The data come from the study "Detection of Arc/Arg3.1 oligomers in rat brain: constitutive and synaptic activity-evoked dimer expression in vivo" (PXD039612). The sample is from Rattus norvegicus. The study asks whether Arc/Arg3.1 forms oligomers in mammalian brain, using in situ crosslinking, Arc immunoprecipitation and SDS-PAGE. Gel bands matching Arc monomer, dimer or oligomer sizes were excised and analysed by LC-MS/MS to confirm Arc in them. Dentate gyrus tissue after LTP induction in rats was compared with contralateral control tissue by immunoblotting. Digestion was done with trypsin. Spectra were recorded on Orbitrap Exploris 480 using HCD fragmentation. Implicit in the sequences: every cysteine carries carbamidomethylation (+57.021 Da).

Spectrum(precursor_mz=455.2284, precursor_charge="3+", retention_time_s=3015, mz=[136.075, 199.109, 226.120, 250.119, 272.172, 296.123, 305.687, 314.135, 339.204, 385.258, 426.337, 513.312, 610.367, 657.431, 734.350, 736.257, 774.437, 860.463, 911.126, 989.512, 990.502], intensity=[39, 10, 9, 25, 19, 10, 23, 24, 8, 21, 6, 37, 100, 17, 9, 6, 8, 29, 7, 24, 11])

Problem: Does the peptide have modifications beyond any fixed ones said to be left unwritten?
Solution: No, none.

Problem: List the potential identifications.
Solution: NYPESYPQLPR, probability 99%

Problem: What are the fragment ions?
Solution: y5 at 610.367, imm. Y at 136.075, y4 at 513.312, y7 at 860.463, a2 at 250.119, int PES at 314.135, y8 at 989.512, y5(2+) at 305.687, y3 at 385.258, y2 at 272.172, int PES-H2O at 296.123, int PQ at 226.120, int PQL at 339.204

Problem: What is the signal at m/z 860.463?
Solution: That's y7 at m/z 860.463, in other words the last 7 residues (SYPQLPR), charge 1+.